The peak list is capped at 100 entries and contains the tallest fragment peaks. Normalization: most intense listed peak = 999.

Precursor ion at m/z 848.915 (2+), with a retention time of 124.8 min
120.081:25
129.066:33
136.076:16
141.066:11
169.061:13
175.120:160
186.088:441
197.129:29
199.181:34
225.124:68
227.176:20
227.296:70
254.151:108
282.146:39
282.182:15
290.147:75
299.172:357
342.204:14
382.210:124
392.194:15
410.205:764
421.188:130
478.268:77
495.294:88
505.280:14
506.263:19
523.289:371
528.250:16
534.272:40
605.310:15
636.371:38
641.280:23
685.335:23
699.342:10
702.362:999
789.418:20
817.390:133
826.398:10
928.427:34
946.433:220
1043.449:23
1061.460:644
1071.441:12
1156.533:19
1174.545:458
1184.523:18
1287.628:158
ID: (pyro)-QLGQLLDEDPALMDR 99%
Mods: cyclisation to pyroglutamate on the N-terminus; Formula: C72H117N19O26S; Explained intensity: 95%; Bond coverage: 13 of 14; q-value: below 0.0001
Interpreted peaks:
* 175.120 = y1
* 290.147 = y2
* 421.188 = y3
* 534.272 = y4
* 605.310 = y5
* 702.362 = y6
* 817.390 = y7
* 946.433 = y8
* 1061.460 = y9
* 1174.545 = y10
* 1287.628 = y11
* 225.124 = b2
* 282.146 = b3
* 410.205 = b4
* 523.289 = b5
* 636.371 = b6
* 685.335 = y6-NH3
* 928.427 = y8-H2O
* 1043.449 = y9-H2O
* 1156.533 = y10-H2O
* 699.342 = y12-H2O 2+
* 392.194 = b4-H2O
* 505.280 = b5-H2O
* 506.263 = b5-NH3
* 197.129 = a2
* 254.151 = a3
* 382.210 = a4
* 495.294 = a5
* 186.088 = int(GQ)
* 199.181 = int(LL-CO)
* 227.176 = int(LL)
* 282.182 = int(PAL)
* 299.172 = int(LGQ)
* 342.204 = int(LLD)
* 528.250 = int(PALMD)

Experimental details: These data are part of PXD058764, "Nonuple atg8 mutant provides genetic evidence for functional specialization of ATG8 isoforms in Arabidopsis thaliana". The specimen is from Arabidopsis thaliana. Seedlings in ½ MS or nitrogen-free ½ MS overnight, 50 µM biotin 1 h; streptavidin pull-down, on-bead trypsin digestion; nanoLC C18 120 min gradient, Orbitrap Exploris 480 DDA with FAIMS (CV −45/−60/−75 V). Proteins were cut into peptides with trypsin. The spectra come from Orbitrap Exploris 480, and fragmentation was by HCD.